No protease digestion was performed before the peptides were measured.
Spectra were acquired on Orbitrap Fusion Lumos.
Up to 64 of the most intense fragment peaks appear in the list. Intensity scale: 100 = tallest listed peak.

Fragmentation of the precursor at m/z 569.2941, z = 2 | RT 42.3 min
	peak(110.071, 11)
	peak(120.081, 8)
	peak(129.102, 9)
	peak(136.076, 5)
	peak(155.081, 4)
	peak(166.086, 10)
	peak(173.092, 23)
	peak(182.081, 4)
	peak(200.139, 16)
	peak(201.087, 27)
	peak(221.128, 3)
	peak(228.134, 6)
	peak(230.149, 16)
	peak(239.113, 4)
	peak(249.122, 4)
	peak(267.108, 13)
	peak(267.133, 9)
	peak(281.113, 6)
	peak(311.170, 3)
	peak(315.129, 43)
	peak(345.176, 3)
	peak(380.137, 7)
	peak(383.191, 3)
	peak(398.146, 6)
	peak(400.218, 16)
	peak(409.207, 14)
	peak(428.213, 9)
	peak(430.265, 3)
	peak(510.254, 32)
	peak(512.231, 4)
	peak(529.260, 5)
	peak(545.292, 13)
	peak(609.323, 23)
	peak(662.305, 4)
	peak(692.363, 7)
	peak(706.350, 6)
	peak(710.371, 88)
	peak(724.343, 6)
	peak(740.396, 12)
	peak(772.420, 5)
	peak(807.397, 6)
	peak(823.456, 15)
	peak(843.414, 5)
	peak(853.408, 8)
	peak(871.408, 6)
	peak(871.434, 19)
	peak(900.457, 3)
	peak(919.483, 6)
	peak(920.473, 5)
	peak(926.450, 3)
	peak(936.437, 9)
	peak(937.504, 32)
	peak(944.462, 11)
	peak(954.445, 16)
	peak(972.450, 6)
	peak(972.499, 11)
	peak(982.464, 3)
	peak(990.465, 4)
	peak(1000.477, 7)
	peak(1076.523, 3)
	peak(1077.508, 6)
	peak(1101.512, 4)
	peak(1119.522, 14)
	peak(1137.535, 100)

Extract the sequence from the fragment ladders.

The precursor m/z of 569.2941 at charge 2+ translates to a neutral mass of 1136.574 Da.

y series, C-terminal end first, starting from the mass of water plus a proton (19.018):
y1 166.086: +147.068 = F
y2 281.113: +115.027 = D
y3 409.207: +128.094 = K
y4 510.254: +101.047 = T
y5 609.323: +99.069 = V
y6 710.371: +101.048 = T
y7 823.456: +113.085 = L/I
y8 937.504: +114.048 = N
Taking the last y ion from MH+ leaves 200.08 = a mass that would fit A + E, or C + P

The b series goes from the N-terminus, and its starting value is a proton (1.007):
b2 201.087: +200.080 = a mass that would fit A + E, or C + P
b3 315.129: +114.042 = N
b4 428.213: +113.084 = L/I
b5 529.260: +101.047 = T
b? 972.499: +443.239 = a gap, left open
Going from the last b ion to the whole peptide (MH+ minus water): 147.07 = F

Reading, N- to C-terminus: (200.080 Da)NLTVTKDF (unresolved stretches are given as masses). L stands for leucine or isoleucine, which have the same mass.

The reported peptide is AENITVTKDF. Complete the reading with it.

AE weighs 200.080, for the gap of 200.080.
Whole peptide: calculated 1136.571 Da, measured 1136.574.

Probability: 99%
Peak assignments: y1 = 166.086 | y2 = 281.113 | y3 = 409.207 | y4 = 510.254 | y5 = 609.323 | y6 = 710.371 | y7 = 823.456 | y8 = 937.504 | b2 = 201.087 | b3 = 315.129 | b4 = 428.213 | b5 = 529.260 | b9 = 972.499 | y6-H2O = 692.363 | y8-H2O = 919.483 | y8-NH3 = 920.473 | b5-NH3 = 512.231 | a2 = 173.092 | a4 = 400.218 | int. NI-CO = 200.139 | int. NI = 228.134 | int. TK = 230.149 | int. TKD = 345.176 | int. TVTK = 430.265 | F immonium = 120.081
Likely interfering peptide: HEMPKTFTF, charge 2, m/z 569.27; its peaks: b2 = 267.108 | y2 = 267.133 | b3 = 398.146 | b6 = 724.343 | y6 = 740.396 | b7 = 871.408 | y7 = 871.434 | y8 = 1000.477